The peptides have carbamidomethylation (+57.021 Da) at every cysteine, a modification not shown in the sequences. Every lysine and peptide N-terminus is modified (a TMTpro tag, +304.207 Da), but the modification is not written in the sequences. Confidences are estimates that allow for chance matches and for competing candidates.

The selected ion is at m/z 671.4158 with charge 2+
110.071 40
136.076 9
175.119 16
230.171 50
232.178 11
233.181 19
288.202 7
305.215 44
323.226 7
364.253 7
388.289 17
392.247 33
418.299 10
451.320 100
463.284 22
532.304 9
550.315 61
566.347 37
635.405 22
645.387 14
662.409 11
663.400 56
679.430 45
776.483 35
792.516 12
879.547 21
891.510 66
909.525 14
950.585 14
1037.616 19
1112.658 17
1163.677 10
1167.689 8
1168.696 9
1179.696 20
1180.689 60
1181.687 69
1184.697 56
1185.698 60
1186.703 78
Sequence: SASILDK
Est. probability: 0.99
Competing matches: none close
Elemental formula: C47[13C]14H106N10[15N]4O18 | Precursor error: +0.7 ppm | Share of listed intensity explained: 50% | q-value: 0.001 | Protein: Structural maintenance of chromosomes protein 6 (SMC6, Q96SB8) | Location: 863-869 | Protein's organism: Homo sapiens
Annotation:
- y1, 451.320
- y2, 566.347
- y3, 679.430
- y4, 792.516
- y5, 879.547
- y6, 950.585
- b1, 392.247
- b2, 463.284
- b3, 550.315
- b4, 663.400
- b5, 776.483
- b6, 891.510
- b3-H2O, 532.304
- b4-H2O, 645.387
- a1, 364.253
- a4, 635.405
- p-H2O++, 662.409
- intact tag, 305.215

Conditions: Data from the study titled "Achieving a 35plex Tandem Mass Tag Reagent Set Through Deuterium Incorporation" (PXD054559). Organism: Homo sapiens. enzyme=trypsin. Spectra were acquired by HCD fragmentation.